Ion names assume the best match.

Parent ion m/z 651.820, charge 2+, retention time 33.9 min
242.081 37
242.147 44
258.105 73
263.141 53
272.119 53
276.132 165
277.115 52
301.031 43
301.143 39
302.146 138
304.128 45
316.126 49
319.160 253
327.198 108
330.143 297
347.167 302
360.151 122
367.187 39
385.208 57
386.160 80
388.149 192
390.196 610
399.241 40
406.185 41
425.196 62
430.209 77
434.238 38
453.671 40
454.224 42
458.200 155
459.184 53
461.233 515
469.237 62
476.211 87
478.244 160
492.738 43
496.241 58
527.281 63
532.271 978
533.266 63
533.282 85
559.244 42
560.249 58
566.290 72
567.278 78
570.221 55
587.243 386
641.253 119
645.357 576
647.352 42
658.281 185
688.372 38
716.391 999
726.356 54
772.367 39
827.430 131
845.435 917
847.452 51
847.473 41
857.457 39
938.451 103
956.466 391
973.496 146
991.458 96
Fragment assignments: y3 = 319.160; y4 = 390.196; y5 = 461.233; y6 = 532.271; y7 = 645.357; y8 = 716.391; y9 = 845.435; y10 = 973.496; b3 = 330.143; b4 = 458.200; b5 = 587.243; b6 = 658.281; y9-18 = 827.430; y10-17 = 956.466; y10-18^2 = 478.244; b5-17 = 570.221; b6-17 = 641.253; a3 = 302.146; a4 = 430.209; FQ internal = 276.132; AFQ internal = 347.167; EALA internal = 385.208; AFQE internal = 476.211
Leading candidate: [Glu->pyro-Glu]-EAFQEALAAAGDK, probability 75%

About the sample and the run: Species sampled: Mus musculus. The proteins were cleaved with trypsin. Which instrument? timsTOF Pro 2.